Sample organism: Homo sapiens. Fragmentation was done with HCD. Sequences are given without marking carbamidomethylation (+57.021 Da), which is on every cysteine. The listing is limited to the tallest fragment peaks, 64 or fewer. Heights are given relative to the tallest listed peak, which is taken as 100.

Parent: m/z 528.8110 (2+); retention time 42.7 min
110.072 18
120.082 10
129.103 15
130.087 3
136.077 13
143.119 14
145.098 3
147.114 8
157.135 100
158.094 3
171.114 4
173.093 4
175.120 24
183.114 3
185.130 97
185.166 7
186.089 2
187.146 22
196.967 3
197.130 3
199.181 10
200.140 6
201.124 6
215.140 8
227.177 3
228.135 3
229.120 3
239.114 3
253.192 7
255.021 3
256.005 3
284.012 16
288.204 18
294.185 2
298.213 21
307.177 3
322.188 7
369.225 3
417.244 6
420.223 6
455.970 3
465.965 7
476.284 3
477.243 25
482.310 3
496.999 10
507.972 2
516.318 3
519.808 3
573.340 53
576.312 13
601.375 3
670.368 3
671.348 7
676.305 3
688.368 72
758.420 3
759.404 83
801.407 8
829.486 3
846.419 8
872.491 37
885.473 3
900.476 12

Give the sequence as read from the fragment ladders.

The precursor is at m/z 528.8110, its charge is 2+, and its neutral mass is 1055.607 Da.

y ladder from the C-terminus, baseline water + proton = 19.018:
y1 175.120: +156.102 = R
y2 288.204: +113.084 = L/I
y3 417.244: +129.040 = E
y4 516.318: +99.074 = V
y5 573.340: +57.022 = G
y6 688.368: +115.028 = perhaps D
y7 759.404: +71.036 = A
y8 872.491: +113.087 = L/I
Spacing between the final y ion and MH+: 184.12 = a gap consistent with A + L/I

The b ions, taken from the N-terminus, build up from a proton (1.007):
b2 185.130: +184.123 = a gap consistent with A + L/I
b3 298.213: +113.083 = L/I

Combined: [gap 184.123]LA[gap 115.028]GVELR. These steps give only the mass of each gap. I and L are not distinguished.

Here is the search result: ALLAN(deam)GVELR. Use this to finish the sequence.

The gap of 184.123 is AL, calculated 184.121.
The gap of 115.028 is N(deam), calculated 115.027.
Its calculated mass is 1055.598 Da, and the precursor gives 1055.607.

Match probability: 99%
What each peak is: 157.135 -> a2, 158.094 -> y1-NH3, 175.120 -> y1, 185.130 -> b2, 199.181 -> internal LL-CO, 201.124 -> internal VE-CO, 227.177 -> internal LL, 229.120 -> internal VE, 288.204 -> y2, 298.213 -> b3, 417.244 -> y3, 516.318 -> y4, 519.808 -> parent-H2O²⁺, 573.340 -> y5, 671.348 -> y6-NH3, 688.368 -> y6, 759.404 -> y7, 872.491 -> y8